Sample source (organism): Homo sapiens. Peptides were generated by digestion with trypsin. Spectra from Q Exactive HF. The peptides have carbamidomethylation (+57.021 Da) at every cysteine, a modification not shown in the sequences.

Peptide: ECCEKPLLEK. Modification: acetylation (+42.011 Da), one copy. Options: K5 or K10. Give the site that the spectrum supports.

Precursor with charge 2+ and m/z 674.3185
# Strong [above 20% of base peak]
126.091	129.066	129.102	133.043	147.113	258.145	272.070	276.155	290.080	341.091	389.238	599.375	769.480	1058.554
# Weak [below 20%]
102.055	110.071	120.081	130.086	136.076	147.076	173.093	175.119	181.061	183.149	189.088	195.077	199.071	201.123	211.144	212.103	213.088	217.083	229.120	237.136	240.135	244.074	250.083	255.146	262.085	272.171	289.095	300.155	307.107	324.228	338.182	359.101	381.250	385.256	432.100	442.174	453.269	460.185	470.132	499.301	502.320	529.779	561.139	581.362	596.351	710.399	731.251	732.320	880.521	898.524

A modification at K5 accounts for y1 at 147.113, y3 at 389.238 and y5 at 599.375, whereas one at K10 does not. The modification resides on K5; written in full, ECCEK(ac)PLLEK.

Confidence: 0.90
Fragment assignments:
* 599.375 = y5
* 290.080 = b2
* 147.113 = y1
* 129.102 = y1-H2O
* 133.043 = imm(C(cam))
* 769.480 = y6
* 389.238 = y3
* 258.145 = y2-H2O
* 126.091 = imm(K(ac)-NH3)
* 1058.554 = y8
* 276.155 = y2
* 272.070 = b2-H2O
* 130.086 = y1-NH3
* 898.524 = y7
* 460.185 = CEK(ac) internal
* 432.100 = b3-H2O
* 453.269 = PLLE internal
* 211.144 = PL internal
* 102.055 = a1
* 324.228 = PLL internal
* 561.139 = b4-H2O
* 262.085 = a2
* 880.521 = y7-H2O
* 502.320 = y4
* 581.362 = y5-H2O
* 731.251 = b5-H2O
* 381.250 = K(ac)PL internal
* 183.149 = PL-CO internal
* 529.779 = y8^2
* 300.155 = EK(ac) internal
* 442.174 = CEK(ac)-H2O internal